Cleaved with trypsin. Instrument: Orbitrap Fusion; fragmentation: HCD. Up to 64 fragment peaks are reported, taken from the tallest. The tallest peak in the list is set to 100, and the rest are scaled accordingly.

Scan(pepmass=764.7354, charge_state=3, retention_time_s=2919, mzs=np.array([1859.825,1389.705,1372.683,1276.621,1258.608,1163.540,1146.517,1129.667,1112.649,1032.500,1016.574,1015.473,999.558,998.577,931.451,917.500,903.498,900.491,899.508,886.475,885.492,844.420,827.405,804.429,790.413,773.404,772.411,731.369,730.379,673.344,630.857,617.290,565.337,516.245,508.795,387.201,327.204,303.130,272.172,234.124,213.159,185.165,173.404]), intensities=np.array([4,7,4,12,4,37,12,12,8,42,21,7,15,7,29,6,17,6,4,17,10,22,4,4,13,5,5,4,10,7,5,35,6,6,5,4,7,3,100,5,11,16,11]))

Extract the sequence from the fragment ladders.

Neutral precursor mass: 2291.184 Da, from m/z 764.7354 at charge 3+.

y ions in order from the C-terminus, measured from water plus a proton (19.018):
y2 272.172: +253.154 = a gap that could be P + R
y3 387.201: +115.029 = D
y4 516.245: +129.044 = E
y5 617.290: +101.045 = T
y6 730.379: +113.089 = L/I
y7 844.420: +114.041 = N
y8 931.451: +87.031 = S
y9 1032.500: +101.049 = T
y10 1163.540: +131.040 = M
y11 1276.621: +113.081 = L/I
y12 1389.705: +113.084 = L/I
How far from the last y ion to MH+? 902.49 = an unresolved gap

b series, read from the N-terminus, starting from a proton (1.007):
b2 213.159: +212.152 = a gap that could be L/I + V
b3 327.204: +114.045 = N
b ion 790.413: +463.209 = an unresolved gap
b ion 903.498: +113.085 = L/I
b ion 1016.574: +113.076 = L/I
b ion 1129.667: +113.093 = L/I

That gives {212.152}N{463.209}LLLMTSNLTED{253.154}; these steps do not settle the rest. Leu and Ile weigh the same, so both are written L.

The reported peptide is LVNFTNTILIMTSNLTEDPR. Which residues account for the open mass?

212.152 Da is LV, whose residues add up to 212.152.
463.209 Da is FTNT, whose residues add up to 463.207.
253.154 Da is PR, whose residues add up to 253.154.
Calculated mass 2291.183 Da; observed 2291.184 Da.

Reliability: 99%
Fragment matches:
185.165  a2
213.159  b2
272.172  y2
303.130  int. TSN
327.204  b3
387.201  y3
516.245  y4
617.290  y5
730.379  y6
790.413  b7
844.420  y7
885.492  b8-18
886.475  b8-17
903.498  b8
931.451  y8
998.577  b9-18
999.558  b9-17
1015.473  y9-17
1016.574  b9
1032.500  y9
1112.649  b10-17
1129.667  b10
1146.517  y10-17
1163.540  y10
1258.608  y11-18
1276.621  y11
1372.683  y12-17
1389.705  y12